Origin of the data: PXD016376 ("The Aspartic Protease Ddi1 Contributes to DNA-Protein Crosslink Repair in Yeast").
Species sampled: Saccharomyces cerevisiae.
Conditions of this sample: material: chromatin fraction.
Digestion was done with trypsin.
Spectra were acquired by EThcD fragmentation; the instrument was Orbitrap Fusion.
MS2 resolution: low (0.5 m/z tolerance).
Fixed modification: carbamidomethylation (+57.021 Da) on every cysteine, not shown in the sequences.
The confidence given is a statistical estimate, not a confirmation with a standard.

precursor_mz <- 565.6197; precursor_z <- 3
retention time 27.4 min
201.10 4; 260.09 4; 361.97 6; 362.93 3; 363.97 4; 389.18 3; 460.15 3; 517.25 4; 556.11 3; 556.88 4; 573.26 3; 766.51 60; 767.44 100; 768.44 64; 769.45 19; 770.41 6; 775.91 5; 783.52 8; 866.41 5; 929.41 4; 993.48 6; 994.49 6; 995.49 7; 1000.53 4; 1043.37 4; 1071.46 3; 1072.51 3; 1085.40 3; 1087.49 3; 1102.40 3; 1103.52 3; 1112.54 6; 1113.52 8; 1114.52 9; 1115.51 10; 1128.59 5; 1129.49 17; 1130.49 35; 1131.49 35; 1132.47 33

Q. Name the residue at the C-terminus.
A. It is lysine (K).

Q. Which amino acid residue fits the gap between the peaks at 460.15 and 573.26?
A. gap=113.11; residue=leucine or isoleucine (L/I); residue mass=113.08

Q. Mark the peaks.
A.
260.09 → c2
460.15 → z5
517.25 → c4
573.26 → z6
767.44 → c6
783.52 → c14^2
866.41 → c7
929.41 → z9
995.49 → c8

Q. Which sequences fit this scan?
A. QNEQLHVEQLSGGQK (fairly confident, 90%)

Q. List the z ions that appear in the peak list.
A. z5, z6 and z9.

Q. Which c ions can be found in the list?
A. c2, c4, c6, c7, c8 and c14.

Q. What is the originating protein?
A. Structural maintenance of chromosomes protein 3 (SMC3, P47037), residues 1117 to 1131.

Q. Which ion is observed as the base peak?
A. m/z 767.44 = c6; the first 6 residues (QNEQLH), charge 1+.